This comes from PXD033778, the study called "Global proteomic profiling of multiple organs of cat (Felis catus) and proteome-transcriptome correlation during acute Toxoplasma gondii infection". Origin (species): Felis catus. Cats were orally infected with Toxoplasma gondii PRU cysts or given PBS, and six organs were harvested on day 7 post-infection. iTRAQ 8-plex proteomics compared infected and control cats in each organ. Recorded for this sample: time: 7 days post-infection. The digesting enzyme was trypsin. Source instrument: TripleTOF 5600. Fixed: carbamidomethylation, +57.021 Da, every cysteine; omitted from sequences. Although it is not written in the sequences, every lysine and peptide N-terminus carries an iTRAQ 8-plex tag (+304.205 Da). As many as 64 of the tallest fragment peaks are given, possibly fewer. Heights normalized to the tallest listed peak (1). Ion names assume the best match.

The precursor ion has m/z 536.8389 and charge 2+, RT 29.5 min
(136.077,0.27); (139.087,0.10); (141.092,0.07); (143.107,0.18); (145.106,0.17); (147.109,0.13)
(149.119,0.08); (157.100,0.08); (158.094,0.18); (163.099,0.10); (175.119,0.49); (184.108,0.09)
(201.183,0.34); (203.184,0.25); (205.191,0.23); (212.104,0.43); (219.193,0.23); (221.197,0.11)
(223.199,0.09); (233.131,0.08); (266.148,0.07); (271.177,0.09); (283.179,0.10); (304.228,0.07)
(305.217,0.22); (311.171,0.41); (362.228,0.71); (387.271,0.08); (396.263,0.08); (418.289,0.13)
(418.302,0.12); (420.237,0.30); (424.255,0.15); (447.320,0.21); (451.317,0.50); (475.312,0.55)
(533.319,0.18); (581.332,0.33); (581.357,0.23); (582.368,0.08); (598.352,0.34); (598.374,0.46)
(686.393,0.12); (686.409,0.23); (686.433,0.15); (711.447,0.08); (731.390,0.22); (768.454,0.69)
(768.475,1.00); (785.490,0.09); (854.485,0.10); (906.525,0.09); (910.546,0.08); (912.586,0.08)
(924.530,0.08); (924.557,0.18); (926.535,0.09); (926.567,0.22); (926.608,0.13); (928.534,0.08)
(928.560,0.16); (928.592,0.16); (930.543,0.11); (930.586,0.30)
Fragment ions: y1 +R = 175.119, y3 +VL = 387.271, y5 +PN = 598.374, y6 +I = 711.447, b1 +G = 362.228, b2 +I = 475.312, b4 +PN = 686.409, b5 +V = 785.490, y1-NH3 = 158.094, y2-NH3 = 271.177, y5-NH3 = 581.332, b5-NH3 = 768.454, a2 = 447.320, int(PNV) = 311.171, int(IPNV) = 424.255
Top candidate: GIPNVLR 85%; GLPNVLR 15%
Mass alone cannot separate the I and L versions.
PTMs: only the fixed ones; Calculated mass: 1071.6707 Da; Measured neutral mass: 1071.663 Da; Order not shown by the fragments: P3-N4